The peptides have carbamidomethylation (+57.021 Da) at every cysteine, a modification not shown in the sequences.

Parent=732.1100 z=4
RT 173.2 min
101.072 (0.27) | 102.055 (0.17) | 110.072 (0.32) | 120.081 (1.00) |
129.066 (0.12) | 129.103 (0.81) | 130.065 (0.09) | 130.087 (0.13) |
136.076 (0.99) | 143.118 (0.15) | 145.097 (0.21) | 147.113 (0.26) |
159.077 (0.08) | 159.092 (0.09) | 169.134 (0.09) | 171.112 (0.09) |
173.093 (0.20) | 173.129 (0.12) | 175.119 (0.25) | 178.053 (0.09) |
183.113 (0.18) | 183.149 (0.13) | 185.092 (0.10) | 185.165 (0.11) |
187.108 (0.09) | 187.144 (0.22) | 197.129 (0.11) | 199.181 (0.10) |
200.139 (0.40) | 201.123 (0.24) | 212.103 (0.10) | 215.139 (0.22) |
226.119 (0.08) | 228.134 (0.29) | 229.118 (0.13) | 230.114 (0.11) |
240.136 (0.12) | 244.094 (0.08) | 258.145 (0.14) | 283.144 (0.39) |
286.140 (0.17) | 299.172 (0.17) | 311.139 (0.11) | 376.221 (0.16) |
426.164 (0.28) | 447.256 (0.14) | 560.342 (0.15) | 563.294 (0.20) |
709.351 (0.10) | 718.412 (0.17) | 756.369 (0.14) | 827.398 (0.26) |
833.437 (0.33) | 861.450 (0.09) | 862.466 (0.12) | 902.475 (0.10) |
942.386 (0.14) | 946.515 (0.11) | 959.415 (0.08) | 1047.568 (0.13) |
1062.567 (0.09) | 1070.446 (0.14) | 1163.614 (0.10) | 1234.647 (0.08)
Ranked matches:
1) YFDLGLPN(deam)RDQTDDQVTIDSALATQK, probability 0.25
2) YFDLGLPNRDQTDDQVTIDSALATQK at M+1, probability 0.25
3) YFDLGLPNRDQ(deam)TDDQVTIDSALATQK, probability 0.20
4) YFDLGLPNRDQTDDQ(deam)VTIDSALATQK, probability 0.20
Protein match: Isocitrate dehydrogenase [NADP], mitochondrial (IDH2, P48735); Protein positions: 81-106
Peak identities, taking the likeliest candidate: 147.113 = y1 | 376.221 = y3 | 447.256 = y4 | 560.342 = y5 | 718.412 = y7 | 833.437 = y8 | 946.515 = y9 | 1047.568 = y10 | 311.139 = b2 | 426.164 = b3 | 709.351 = b6 | 129.103 = y1-H2O | 130.087 = y1-NH3 | 258.145 = y2-NH3 | 283.144 = a2 | 286.140 = internal DLG | 101.072 = Imm-Q | 120.081 = Imm-F | 136.076 = Imm-Y

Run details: Species of origin: Homo sapiens. Recorded for this sample: material: peripheral blood mononuclear cells; treatment: inflammatory stimulation plus dexamethasone; extract: cytoplasmic proteins. The protease here was trypsin. The technique used to fragment the peptides was HCD.